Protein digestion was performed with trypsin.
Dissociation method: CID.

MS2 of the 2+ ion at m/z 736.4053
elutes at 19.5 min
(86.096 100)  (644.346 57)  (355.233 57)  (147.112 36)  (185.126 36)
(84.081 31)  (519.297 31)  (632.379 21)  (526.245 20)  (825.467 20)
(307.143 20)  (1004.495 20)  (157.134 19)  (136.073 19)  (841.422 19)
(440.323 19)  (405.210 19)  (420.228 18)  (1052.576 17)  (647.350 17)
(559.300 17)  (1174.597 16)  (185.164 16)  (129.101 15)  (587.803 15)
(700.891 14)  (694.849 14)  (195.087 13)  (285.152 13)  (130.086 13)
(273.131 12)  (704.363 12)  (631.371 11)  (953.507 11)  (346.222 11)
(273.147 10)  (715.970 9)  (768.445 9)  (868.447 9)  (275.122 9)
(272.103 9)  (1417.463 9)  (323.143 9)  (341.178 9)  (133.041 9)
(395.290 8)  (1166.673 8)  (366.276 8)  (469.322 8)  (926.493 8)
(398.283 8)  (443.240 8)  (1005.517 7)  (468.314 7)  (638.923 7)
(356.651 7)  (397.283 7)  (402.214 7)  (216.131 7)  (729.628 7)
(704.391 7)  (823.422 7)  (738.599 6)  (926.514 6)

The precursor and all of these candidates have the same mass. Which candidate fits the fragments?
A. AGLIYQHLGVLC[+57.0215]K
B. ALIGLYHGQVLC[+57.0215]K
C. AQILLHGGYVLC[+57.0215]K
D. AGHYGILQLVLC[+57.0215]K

Selected: B, ALIGLYHGQVLC[+57.0215]K.

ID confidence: 99%
Annotation:
Imm-K-17	84.081
Imm-L/I	86.096
y1-18	129.101
y1-17	130.086
Imm-C(cam)	133.041
Imm-Y	136.073
y1	147.112
a2	157.134
b2	185.126
internal HG	195.087
internal GQV	285.152
y2	307.143
internal HGQ	323.143
b4	355.233
y3-18	402.214
y3	420.228
a5	440.323
b5	468.314
y4	519.297
y9(2+)	559.300
y10(2+)	587.803
b6	631.371
y11(2+)	644.346
y5	647.350
y12(2+)	700.891
y6	704.363
b7	768.445
b8	825.467
y7	841.422
b9	953.507
y8	1004.495
b10	1052.576
y10	1174.597